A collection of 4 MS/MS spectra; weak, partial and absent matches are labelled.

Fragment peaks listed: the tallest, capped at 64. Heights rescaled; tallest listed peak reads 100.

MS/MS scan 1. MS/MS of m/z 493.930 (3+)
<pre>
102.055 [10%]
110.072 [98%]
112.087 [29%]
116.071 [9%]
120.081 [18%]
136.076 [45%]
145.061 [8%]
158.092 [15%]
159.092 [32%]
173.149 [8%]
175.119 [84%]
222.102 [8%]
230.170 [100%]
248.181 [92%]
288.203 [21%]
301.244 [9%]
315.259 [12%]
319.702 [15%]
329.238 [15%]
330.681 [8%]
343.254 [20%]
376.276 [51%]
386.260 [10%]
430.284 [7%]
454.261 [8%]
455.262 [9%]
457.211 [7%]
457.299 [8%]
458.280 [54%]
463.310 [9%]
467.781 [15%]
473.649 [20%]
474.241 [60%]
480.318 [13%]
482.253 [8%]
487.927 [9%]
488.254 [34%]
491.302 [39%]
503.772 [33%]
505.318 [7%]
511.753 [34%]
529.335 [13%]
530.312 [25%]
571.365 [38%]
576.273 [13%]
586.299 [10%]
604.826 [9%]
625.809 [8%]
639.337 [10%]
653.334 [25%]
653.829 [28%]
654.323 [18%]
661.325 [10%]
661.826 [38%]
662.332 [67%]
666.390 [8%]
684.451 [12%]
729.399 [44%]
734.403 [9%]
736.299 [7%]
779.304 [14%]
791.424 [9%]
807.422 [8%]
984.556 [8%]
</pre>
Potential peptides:
- (tmt)-VEIIANDQGNR plus a sodium ion in place of a proton (+21.982 Da), site not determined, 0.90
Annotated peaks:
imm E: 102.055
imm R-NH3: 112.087
y_1-NH3: 158.092
y_1: 175.119
intact tag: 230.170
a_1: 301.244
b_1: 329.238
a_2: 430.284
y_4-NH3: 457.211
b_2: 458.280
y_4: 474.241
prec-H2O+++: 487.927
prec-NH3+++: 488.254
y_9++: 511.753
b_3: 571.365
y_10++: 576.273
b_4: 684.451
y_7-NH3: 779.304

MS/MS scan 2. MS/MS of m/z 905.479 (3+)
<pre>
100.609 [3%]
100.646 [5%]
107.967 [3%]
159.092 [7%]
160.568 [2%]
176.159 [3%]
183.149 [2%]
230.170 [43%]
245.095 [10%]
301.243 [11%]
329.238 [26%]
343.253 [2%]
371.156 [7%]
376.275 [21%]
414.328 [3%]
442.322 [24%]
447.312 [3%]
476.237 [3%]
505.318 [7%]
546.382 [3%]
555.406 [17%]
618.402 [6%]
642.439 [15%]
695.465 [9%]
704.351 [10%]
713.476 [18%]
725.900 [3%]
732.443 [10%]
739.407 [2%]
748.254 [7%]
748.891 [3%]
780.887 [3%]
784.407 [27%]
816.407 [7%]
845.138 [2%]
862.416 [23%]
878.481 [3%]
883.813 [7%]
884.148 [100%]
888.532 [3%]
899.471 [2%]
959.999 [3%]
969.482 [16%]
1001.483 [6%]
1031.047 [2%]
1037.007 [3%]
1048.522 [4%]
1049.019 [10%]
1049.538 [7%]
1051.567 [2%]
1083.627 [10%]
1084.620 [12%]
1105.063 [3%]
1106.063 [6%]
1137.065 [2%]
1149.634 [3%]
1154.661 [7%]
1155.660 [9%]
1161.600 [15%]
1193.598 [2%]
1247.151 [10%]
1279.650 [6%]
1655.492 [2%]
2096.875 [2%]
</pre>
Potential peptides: no peptide assigned

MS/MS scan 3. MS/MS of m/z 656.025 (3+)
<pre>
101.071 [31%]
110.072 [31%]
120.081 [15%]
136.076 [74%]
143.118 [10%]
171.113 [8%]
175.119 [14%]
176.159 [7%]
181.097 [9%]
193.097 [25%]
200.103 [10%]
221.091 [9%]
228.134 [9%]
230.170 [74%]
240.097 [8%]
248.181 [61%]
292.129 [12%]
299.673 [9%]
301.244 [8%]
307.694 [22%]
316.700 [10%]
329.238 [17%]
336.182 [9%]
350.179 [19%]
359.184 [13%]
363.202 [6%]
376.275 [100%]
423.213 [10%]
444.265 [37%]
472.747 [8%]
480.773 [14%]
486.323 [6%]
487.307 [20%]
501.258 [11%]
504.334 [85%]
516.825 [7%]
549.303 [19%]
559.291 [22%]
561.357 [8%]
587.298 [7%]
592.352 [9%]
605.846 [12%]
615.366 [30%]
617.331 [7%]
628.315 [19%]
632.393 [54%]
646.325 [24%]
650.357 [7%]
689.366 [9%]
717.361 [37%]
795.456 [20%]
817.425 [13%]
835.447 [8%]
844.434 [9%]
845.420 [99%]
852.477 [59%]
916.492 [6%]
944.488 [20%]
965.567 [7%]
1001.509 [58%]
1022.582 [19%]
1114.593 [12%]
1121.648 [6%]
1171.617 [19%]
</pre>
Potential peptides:
- (tmt)-VN(deam)N(deam)SAQVGLGYQQK(tmt), 0.99
Mods: a TMT 6/10/11-plex tag on the N-terminus, deamidation on N2, deamidation on N3 and a TMT 6/10/11-plex tag on K14
Molecular formula: C80[13C]8H142N20[15N]2O28
Bond coverage: 13 of 13
Order not shown by the fragments: none
Annotated peaks:
imm Q: 101.071
imm Y: 136.076
internal GL-CO: 143.118
internal GL: 171.113
internal GY-CO: 193.097
internal AQ: 200.103
internal GY: 221.091
internal QV: 228.134
intact tag: 230.170
internal YQ: 292.129
a_1: 301.244
y_3++: 316.700
b_1: 329.238
y_1: 376.275
b_2: 444.265
y_2-H2O: 486.323
y_2-NH3: 487.307
y_2: 504.334
b_3: 559.291
y_3-NH3: 615.366
b_4-H2O: 628.315
y_3: 632.393
b_4: 646.325
prec-NH3+++: 650.357
a_5: 689.366
b_5: 717.361
y_4: 795.456
a_6: 817.425
y_5-NH3: 835.447
b_6: 845.420
y_5: 852.477
a_7: 916.492
b_7: 944.488
y_6: 965.567
b_8: 1001.509
y_7: 1022.582
b_9: 1114.593
y_8: 1121.648
b_10: 1171.617

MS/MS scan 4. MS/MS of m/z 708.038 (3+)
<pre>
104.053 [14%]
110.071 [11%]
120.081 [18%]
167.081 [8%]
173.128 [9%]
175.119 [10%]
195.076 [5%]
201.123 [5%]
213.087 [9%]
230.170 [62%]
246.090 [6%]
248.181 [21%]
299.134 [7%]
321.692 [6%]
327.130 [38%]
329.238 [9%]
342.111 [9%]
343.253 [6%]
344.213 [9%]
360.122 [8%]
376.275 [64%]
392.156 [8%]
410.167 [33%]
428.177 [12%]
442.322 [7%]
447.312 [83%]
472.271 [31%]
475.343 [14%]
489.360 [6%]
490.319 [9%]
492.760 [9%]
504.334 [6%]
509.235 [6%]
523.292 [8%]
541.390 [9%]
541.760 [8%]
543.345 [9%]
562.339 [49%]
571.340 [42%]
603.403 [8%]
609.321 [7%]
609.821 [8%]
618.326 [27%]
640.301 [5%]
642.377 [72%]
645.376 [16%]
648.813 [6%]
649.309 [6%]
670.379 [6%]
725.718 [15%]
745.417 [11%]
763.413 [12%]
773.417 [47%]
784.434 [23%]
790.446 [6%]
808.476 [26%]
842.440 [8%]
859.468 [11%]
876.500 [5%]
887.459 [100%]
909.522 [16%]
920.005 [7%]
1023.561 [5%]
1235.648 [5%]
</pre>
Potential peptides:
- (tmt)-NQVAMNPN(deam)NTVFDAK(tmt), 0.70
- (tmt)-NQVAMNPNN(deam)TVFDAK(tmt), 0.20
Annotated peaks for the leading candidate:
imm M: 104.053
imm F: 120.081
internal TV-CO: 173.128
internal TV: 201.123
internal PN(deam): 213.087
intact tag: 230.170
internal MN: 246.090
internal NPN(deam): 327.130
b_1: 344.213
y_1: 376.275
internal PN(deam)NT: 428.177
y_2: 447.312
b_2: 472.271
a_3: 543.345
y_3: 562.339
b_3: 571.340
y_9-H2O++: 609.321
y_9-H2O++ isotope: 609.821
y_9++: 618.326
b_4: 642.377
a_5: 745.417
b_5: 773.417
y_5: 808.476
a_6: 859.468
b_6: 887.459
y_6: 909.522
y_7: 1023.561
y_9: 1235.648

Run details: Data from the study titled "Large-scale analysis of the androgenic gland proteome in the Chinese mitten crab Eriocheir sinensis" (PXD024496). The sample analysed here came from Eriocheir sinensis. For digestion, trypsin was used. Note that the data were acquired on Q Exactive HF with HCD fragmentation.